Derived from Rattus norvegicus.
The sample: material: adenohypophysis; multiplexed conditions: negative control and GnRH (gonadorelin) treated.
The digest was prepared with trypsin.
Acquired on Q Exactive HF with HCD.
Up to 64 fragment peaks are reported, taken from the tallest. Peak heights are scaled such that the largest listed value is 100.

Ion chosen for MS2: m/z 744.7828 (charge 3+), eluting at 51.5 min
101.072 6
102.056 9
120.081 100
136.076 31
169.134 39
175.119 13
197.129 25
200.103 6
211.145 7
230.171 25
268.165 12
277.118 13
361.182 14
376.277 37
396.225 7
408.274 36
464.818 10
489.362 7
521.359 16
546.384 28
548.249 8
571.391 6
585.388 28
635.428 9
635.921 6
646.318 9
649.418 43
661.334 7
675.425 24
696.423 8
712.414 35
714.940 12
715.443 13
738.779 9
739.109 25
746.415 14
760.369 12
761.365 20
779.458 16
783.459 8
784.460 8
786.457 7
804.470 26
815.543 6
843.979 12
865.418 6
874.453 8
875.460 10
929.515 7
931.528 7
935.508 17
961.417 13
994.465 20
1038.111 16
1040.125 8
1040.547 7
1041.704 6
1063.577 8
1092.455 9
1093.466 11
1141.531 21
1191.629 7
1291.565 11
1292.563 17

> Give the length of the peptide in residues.
13 amino acid residues.

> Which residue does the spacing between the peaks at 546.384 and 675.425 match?
The gap equals 129.041 and corresponds to glutamate (E), which has a residue mass of 129.043.

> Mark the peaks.
376.277 (y(1)+ +K(tmt)) | 489.362 (y(2)+ +L) | 546.384 (y(3)+ +G) | 675.425 (y(4)+ +E) | 804.470 (y(5)+ +E) | 935.508 (y(6)+ +M) | 1063.577 (y(7)+ +Q) | 1191.629 (y(8)+ +Q) | 815.543 (b(3)+ +(tmt)-IK(tmt)D) | 408.274 (b(3)++) | 464.818 (b(4)++ +L) | 1041.704 (b(5)+ +L) | 521.359 (b(5)++) | 585.388 (b(6)++ +Q) | 649.418 (b(7)++ +Q) | 714.940 (b(8)++ +M) | 779.458 (b(9)++ +E) | 843.979 (b(10)++ +E) | 786.457 (y(5)-H2O+) | 738.779 (prec-H2O+++) | 739.109 (prec-NH3+++) | 101.072 (imm. Q) | 102.056 (imm. E) | 230.171 (intact tag) | 715.443 (b(8)++ isotope)

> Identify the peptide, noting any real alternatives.
(tmt)-IK(tmt)DLLQQMEEGLK(tmt)
Estimated confidence: firm, 99%
Alternatives: none

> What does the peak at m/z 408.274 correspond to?
The peak at m/z 408.274 comes from b(3)++, that is, the first 3 residues (IKD), charge 2+.